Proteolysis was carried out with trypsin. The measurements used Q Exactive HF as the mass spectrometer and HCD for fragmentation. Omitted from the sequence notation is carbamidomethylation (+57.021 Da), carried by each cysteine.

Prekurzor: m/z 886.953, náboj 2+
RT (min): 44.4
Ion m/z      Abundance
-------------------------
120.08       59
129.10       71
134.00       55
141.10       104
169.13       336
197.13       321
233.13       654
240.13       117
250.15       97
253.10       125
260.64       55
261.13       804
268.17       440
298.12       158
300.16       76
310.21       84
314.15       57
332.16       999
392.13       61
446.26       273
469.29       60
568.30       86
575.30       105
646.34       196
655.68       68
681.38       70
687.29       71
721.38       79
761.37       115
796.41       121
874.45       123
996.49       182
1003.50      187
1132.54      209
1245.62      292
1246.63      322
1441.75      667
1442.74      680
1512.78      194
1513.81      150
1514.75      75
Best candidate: M[+15.9949]IAPVLEEIDAELGEK
Match confidence: near certain
Next best: none
PTMs: oxidation on M1
Residues whose order the peaks leave open: M1-I2, P4-V5, L13-K16
Identified fragments: y(1)-18 (129.10); b(2)-64 (197.13); a(2) (233.13); b(2) (261.13); b(3)-64 (268.17); internal IDA (300.16); internal PVL (310.21); b(3)-18 (314.15); b(3) (332.16); y(4) (446.26); internal PVLEE (568.30); y(5) (575.30); y(6) (646.34); internal PVLEEI (681.38); y(13)^2+ (721.38); y(7) (761.37); y(8) (874.45); y(9) (1003.50); y(10) (1132.54); y(11) (1245.62); y(11) M+1 (1246.63); y(13) (1441.75); y(14) (1512.78)